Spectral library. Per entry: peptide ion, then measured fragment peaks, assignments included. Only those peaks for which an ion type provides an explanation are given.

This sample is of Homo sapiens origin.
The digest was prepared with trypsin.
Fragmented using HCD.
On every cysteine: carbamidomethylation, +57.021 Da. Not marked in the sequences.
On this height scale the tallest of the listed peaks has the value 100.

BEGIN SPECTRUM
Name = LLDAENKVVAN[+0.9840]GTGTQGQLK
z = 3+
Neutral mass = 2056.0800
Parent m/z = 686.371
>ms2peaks
129.103, 13 (y1-H2O)
187.072, 8 (internal-DA)
199.181, 100 (a2)
227.176, 31 (b2)
243.146, 10 (internal-NK)
260.198, 8 (y2)
316.114, 9 (internal-DAE)
342.204, 20 (b3)
428.253, 10 (y4-NH3)
445.279, 20 (y4)
493.750, 7 (y10-H2O++)
573.339, 9 (y5)
674.388, 10 (y6)
731.408, 30 (y7)
784.423, 11 (b7)
832.458, 15 (y8)
858.453, 8 (y17++)
871.466, 8 (y9-H2O)
883.491, 28 (b8)
889.477, 47 (y9)
906.962, 8 (y18-H2O++)
907.461, 13 (y18-NH3++)
915.967, 28 (y18++)
982.562, 12 (b9)
986.493, 11 (y10-H2O)
1004.504, 55 (y10)
1057.531, 13 (y11-H2O)
1075.542, 54 (y11)
1174.611, 32 (y12)
1273.680, 13 (y13)
END SPECTRUM
P(correct): 99%

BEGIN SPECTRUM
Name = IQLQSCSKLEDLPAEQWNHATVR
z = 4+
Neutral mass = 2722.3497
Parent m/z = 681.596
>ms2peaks
225.123, 36 (b2-NH3)
242.150, 97 (b2)
355.234, 15 (b3)
426.199, 14 (internal-PAEQ)
446.272, 30 (y4)
583.333, 32 (y5)
646.318, 17 (y11-NH3++)
654.826, 100 (y11++)
697.376, 43 (y6)
711.371, 29 (y12++)
747.697, 30 (y19+++)
828.078, 60 (y21+++)
883.455, 58 (y7)
1011.513, 33 (y8)
1121.046, 18 (y19++)
1140.556, 26 (y9)
1211.592, 21 (y10)
1308.644, 53 (y11)
END SPECTRUM
P(correct): 99%

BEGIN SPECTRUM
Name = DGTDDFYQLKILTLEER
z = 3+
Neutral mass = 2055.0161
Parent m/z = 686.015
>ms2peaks
120.082, 20 (immonium F)
136.077, 19 (immonium Y)
145.062, 17 (a2)
173.057, 30 (b2)
175.121, 20 (y1)
242.188, 12 (internal-LK)
246.110, 11 (a3)
256.095, 13 (b3-H2O)
274.105, 17 (b3)
292.132, 14 (internal-YQ)
304.164, 40 (y2)
371.124, 13 (b4-H2O)
378.132, 14 (internal-DDF)
433.210, 19 (y3)
486.151, 10 (b5-H2O)
501.308, 15 (y8++)
546.292, 25 (y4)
612.873, 15 (y10-H2O++)
613.371, 17 (y10-NH3++)
647.341, 95 (y5)
680.014, 22 (p-H2O+++)
703.413, 47 (y11++)
703.916, 57 (y11++ M+1)
760.426, 100 (y6)
776.946, 57 (y12++)
834.460, 55 (y13++)
834.961, 62 (y13++ M+1)
873.512, 81 (y7)
891.975, 97 (y14++)
942.504, 23 (y15++)
1001.610, 43 (y8)
1037.431, 15 (b9-H2O)
1114.696, 30 (y9)
END SPECTRUM
P(correct): 99%